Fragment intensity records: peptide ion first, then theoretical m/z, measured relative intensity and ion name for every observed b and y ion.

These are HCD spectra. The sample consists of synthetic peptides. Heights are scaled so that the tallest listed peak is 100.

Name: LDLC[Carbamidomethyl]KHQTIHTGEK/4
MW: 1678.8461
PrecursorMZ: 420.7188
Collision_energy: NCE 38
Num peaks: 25
147.113 76 y1
167.092 9 y3^2+
229.118 38 b2
276.155 10 y2
286.145 23 y5^2+
333.177 54 y3
416.217 28 b10^3+
434.225 100 y4
448.226 12 b7^2+
457.241 3 y8^2+
484.586 3 y12^3+
502.233 5 b4
525.770 29 y9^2+
555.292 4 b9^2+
571.283 69 y5
589.817 10 y10^2+
669.833 13 y11^2+
684.367 19 y6
726.375 6 y12^2+
767.387 15 b6
785.415 28 y7
895.445 12 b7
913.474 18 y8
996.493 4 b8
1050.533 18 y9

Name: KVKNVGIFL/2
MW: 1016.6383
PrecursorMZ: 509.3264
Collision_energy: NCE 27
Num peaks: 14
132.102 15 y1
228.171 5 b2
279.170 100 y2
313.703 1 b6^2+
370.245 12 b7^2+
443.779 19 b8^2+
470.309 2 b4
569.377 9 b5
626.398 10 b6
662.387 1 y6
739.482 81 b7
790.482 11 y7
886.551 15 b8
889.551 7 y8

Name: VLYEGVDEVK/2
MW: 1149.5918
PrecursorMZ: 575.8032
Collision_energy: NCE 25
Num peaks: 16
147.113 2 y1
213.160 42 b2
246.181 2 y2
375.224 1 y3
376.223 6 b3
469.727 21 y8^2+
490.251 4 y4
505.266 4 b4
526.269 6 y9^2+
589.319 3 y5
646.341 27 y6
775.383 25 y7
776.383 7 b7
905.425 1 b8
938.447 100 y8
1051.531 10 y9

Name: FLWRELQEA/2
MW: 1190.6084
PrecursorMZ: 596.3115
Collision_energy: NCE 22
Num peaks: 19
219.098 30 y2
261.160 43 b2
347.156 19 y3
423.237 3 b6^2+
447.239 5 b3
460.240 2 y4
466.235 7 y7^2+
487.266 37 b7^2+
522.777 4 y8^2+
551.788 97 b8^2+
589.283 3 y5
603.340 8 b4
732.383 9 b5
745.384 12 y6
845.467 50 b6
931.463 84 y7
973.525 100 b7
1044.547 4 y8
1102.568 4 b8

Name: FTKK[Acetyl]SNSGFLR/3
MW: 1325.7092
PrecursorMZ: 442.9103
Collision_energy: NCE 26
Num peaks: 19
175.119 21 y1
218.139 4 y3^2+
249.123 12 b2
274.166 3 b4^2+
288.203 28 y2
374.703 3 b6^2+
418.219 4 b7^2+
435.271 31 y3
475.756 5 y8^2+
492.293 100 y4
539.804 66 y9^2+
547.324 8 b4
579.325 73 y5
590.328 87 y10^2+
634.356 10 b5
693.368 13 y6
748.399 8 b6
780.400 17 y7
950.505 17 y8

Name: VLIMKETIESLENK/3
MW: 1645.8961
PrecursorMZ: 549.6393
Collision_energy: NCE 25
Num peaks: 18
147.113 4 y1
213.160 31 b2
261.156 7 y2
326.244 2 b3
390.198 4 y3
503.282 4 y4
590.314 14 y5
595.817 18 y10^2+
661.337 30 y11^2+
717.879 100 y12^2+
719.357 20 y6
774.421 25 y13^2+
815.470 8 b7
832.441 3 y7
928.554 1 b8
933.489 5 y8
1062.531 8 y9
1190.626 3 y10

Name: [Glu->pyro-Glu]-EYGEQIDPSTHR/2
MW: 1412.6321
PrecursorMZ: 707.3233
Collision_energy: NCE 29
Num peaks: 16
175.119 8 y1
275.103 6 b2
312.178 7 y2
332.124 3 b3
413.226 4 y3
461.167 22 b4
477.244 4 y8^2+
500.258 3 y4
541.765 1 y9^2+
570.276 4 y10^2+
589.225 19 b5
597.310 100 y5
702.309 6 b6
712.337 37 y6
825.421 15 y7
953.480 6 y8

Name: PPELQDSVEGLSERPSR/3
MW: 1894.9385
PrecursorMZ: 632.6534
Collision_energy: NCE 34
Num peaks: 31
175.119 9 y1
195.113 6 b2
258.156 7 y4^2+
262.151 1 y2
322.677 1 y5^2+
324.155 12 b3
359.204 14 y3
366.193 2 y6^2+
437.239 5 b4
451.246 29 y8^2+
515.305 6 y4
515.767 8 y9^2+
565.298 11 b5
608.818 67 y11^2+
666.331 48 y12^2+
680.325 9 b6
730.360 52 y13^2+
731.379 5 y6
767.357 4 b7
769.378 7 b14^2+
786.902 82 y14^2+
851.424 55 y15^2+
861.421 2 b16^2+
866.425 4 b8
899.950 100 y16^2+
901.485 5 y8
995.468 4 b9
1030.528 2 y9
1052.490 2 b10
1216.628 3 y11
1331.655 1 y12

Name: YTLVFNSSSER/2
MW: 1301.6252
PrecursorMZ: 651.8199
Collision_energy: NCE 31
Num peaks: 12
175.119 8 y1
265.118 18 b2
378.202 6 b3
391.194 3 y3
477.271 2 b4
478.226 5 y4
565.258 12 y5
679.301 29 y6
826.369 100 y7
925.437 49 y8
1038.521 36 y9
1139.569 8 y10

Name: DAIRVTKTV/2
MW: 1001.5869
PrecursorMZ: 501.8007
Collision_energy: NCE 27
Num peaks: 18
118.086 4 y1
187.071 6 b2
219.134 56 y2
300.155 1 b3
347.229 6 y3
392.737 6 b7^2+
408.769 3 y7^2+
443.261 90 b8^2+
444.287 22 y8^2+
448.277 2 y4
456.257 5 b4
547.345 1 y5
555.325 6 b5
656.373 23 b6
703.446 4 y6
784.468 100 b7
816.530 3 y7
885.515 3 b8

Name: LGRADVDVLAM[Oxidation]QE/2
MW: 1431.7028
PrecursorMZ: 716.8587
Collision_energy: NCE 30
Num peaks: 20
148.060 3 y1
171.113 1 b2
276.119 44 y2
327.214 3 b3
398.251 2 b4
413.725 13 b8^2+
423.154 55 y3
470.267 22 b9^2+
494.192 17 y4
505.785 28 b10^2+
513.278 15 b5
579.303 5 b11^2+
607.276 10 y5
612.346 12 b6
643.332 3 b12^2+
727.373 59 b7
826.442 73 b8
939.526 100 b9
1010.563 87 b10
1157.598 46 b11

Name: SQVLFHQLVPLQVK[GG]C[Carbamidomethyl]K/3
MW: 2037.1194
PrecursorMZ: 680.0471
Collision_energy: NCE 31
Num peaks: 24
147.113 6 y1
216.098 30 b2
307.143 8 y2
315.166 10 b3
420.722 11 b7^2+
428.250 2 b4
477.264 8 b8^2+
493.776 55 y7^2+
543.310 3 y8^2+
549.281 20 y3
575.319 4 b5
648.350 19 y4
712.378 4 b6
732.411 5 y11^2+
776.408 24 y5
840.436 20 b7
862.487 5 y13^2+
889.492 12 y6
912.022 13 y14^2+
953.520 34 b8
986.545 100 y7
1052.589 33 b9
1085.614 6 y8
1198.698 3 y9